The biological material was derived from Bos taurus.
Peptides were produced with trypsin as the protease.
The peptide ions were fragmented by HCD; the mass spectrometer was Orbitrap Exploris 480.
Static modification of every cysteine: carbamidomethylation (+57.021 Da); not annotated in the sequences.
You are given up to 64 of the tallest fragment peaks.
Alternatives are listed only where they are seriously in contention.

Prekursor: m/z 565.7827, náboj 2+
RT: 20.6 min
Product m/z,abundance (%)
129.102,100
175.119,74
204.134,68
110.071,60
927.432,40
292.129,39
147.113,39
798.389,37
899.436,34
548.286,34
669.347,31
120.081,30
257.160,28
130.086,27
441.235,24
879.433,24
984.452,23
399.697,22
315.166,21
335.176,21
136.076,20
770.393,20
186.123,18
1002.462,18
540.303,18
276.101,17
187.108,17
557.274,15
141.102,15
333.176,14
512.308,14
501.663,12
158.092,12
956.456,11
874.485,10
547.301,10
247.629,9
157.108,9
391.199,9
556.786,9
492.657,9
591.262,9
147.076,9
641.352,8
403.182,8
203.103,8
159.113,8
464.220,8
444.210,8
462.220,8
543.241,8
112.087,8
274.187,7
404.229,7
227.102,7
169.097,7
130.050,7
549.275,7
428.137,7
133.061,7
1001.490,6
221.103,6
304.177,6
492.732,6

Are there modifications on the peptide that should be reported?
None to report.

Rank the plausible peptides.
RFHVEEEGK (confidence 99%)

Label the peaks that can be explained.
147.11 y1 +K, 204.13 y2 +G, 333.18 y3 +E, 462.22 y4 +E, 591.26 y5 +E, 304.18 b2 +RF, 441.24 b3 +H, 540.30 b4 +V, 669.35 b5 +E, 335.18 b5(2+), 798.39 b6 +E, 399.70 b6(2+), 927.43 b7 +E, 464.22 b7(2+), 984.45 b8 +G, 492.73 b8(2+), 129.10 y1-18, 130.09 y1-17, 186.12 y2-18, 187.11 y2-17, 315.17 y3-18, 444.21 y4-18, 512.31 a4, 641.35 a5, 770.39 a6, 899.44 a7, 956.46 a8, 557.27 precursor-17(2+), 110.07 imm H, 112.09 imm R-17, 120.08 imm F

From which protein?
Phosphoglycerate kinase 1 (PGK1, Q3T0P6), residues 123 to 131; number of other genes with the same peptide: 2.

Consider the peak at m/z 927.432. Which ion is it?
m/z 927.432 represents b7, namely the first 7 residues (RFHVEEE), charge 1+.

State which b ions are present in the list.
b2, b3, b4, b5, b6, b7 and b8.

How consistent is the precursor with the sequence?
The expected m/z is 565.7831, making the error -0.7 ppm.